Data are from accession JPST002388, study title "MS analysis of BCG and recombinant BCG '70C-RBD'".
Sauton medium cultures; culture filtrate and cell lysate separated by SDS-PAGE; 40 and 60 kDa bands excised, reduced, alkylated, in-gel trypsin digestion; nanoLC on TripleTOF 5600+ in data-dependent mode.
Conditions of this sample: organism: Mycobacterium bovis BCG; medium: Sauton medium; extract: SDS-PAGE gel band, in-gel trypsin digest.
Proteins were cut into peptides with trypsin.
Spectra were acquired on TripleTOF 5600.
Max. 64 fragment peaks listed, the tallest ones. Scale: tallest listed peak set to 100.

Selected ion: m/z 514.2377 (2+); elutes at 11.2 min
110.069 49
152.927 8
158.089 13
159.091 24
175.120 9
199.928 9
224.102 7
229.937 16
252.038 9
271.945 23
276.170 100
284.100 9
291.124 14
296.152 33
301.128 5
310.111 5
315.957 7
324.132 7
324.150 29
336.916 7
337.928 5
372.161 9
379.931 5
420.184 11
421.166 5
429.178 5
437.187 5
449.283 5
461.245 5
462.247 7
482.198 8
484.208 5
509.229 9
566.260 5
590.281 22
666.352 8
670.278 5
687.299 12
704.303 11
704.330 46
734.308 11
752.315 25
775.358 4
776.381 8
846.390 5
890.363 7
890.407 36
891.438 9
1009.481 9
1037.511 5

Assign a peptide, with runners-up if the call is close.
HWNAGAN[+0.9840]TR
Estimated probability: 99%

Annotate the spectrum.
[(110.069, "imm(H)"), (158.089, "y1-NH3"), (159.091, "imm(W)"), (175.120, "y1"), (276.170, "y2"), (296.152, "a2"), (301.128, "int(WN)"), (324.150, "b2"), (420.184, "b3-H2O"), (421.166, "b3-NH3"), (437.187, "y8-NH3++"), (462.247, "y4"), (509.229, "b4"), (566.260, "b5"), (590.281, "y6"), (687.299, "y7-NH3"), (704.330, "y7"), (734.308, "b7-H2O"), (752.315, "b7"), (890.407, "y8")]

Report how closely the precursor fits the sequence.
The error is -2.2 ppm, given a calculated m/z of 514.2388.

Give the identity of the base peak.
The ion y2 accounts for m/z 276.170: the last 2 residues (TR), charge 1+.

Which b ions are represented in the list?
b2, b4, b5 and b7.

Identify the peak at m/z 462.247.
The ion at m/z 462.247 is y4, corresponding to the last 4 residues (ANTR), charge 1+.